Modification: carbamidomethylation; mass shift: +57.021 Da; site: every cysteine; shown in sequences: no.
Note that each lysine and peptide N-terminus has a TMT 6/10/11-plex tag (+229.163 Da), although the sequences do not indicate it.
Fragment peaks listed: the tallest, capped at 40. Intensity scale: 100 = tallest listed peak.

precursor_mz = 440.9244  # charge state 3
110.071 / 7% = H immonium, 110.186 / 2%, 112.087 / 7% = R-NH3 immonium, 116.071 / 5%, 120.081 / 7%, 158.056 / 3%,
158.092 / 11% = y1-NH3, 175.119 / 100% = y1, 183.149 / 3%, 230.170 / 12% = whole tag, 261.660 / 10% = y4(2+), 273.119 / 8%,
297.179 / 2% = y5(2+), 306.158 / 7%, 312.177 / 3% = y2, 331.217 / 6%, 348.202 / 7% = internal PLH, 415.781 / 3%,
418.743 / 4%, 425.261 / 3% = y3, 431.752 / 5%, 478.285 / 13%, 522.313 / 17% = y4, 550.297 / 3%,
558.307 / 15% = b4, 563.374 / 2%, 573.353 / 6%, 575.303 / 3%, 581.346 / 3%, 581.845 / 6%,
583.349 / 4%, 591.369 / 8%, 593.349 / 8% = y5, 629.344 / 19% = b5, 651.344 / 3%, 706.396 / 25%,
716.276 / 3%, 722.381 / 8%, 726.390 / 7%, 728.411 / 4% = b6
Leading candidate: GGVDAVAPLHR
Confidence in the match: almost certain, 99%
PTMs: only the fixed ones | Theoretical neutral mass: 1319.7513 Da | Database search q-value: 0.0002 | Neutral mass: 1319.751 Da | Order taken from the database: G1-D4

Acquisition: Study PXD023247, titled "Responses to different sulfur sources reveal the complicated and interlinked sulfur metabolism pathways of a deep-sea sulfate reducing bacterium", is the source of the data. The sample comes from Oceanidesulfovibrio marinus. Sample conditions: run type: fraction series; strain: CS1; material: cells. Enzymatic digestion was performed using trypsin. The instrument in this experiment was Q Exactive Plus; ions were fragmented by HCD.